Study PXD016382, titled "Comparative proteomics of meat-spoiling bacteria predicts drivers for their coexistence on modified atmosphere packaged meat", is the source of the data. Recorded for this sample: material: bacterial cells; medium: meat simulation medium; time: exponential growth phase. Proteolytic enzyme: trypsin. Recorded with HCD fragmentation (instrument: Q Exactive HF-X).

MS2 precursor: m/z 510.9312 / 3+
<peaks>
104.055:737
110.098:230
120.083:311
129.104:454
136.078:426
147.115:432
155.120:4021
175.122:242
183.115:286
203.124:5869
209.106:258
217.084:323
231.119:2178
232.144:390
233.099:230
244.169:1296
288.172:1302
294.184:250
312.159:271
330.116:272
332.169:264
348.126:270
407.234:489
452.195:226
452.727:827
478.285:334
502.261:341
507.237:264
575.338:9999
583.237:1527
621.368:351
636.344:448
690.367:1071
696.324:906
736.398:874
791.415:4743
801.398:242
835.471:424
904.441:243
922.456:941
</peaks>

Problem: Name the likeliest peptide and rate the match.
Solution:
* AHGEGMIVDTIYPK (near certain, 99%)

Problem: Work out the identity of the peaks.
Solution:
* 147.115 = y1
* 244.169 = y2
* 407.234 = y3
* 621.368 = y5
* 736.398 = y6
* 835.471 = y7
* 209.106 = b2
* 452.195 = b5
* 583.237 = b6
* 696.324 = b7
* 129.104 = y1-H2O
* 104.055 = imm M
* 136.078 = imm Y
Looks chimeric with: VMTDPFVGR (2+), giving y1 175.122, b2 231.119, y2 232.144, b3 332.169, y4 478.285, y5 575.338, y6 690.367, y7 791.415, y8 922.456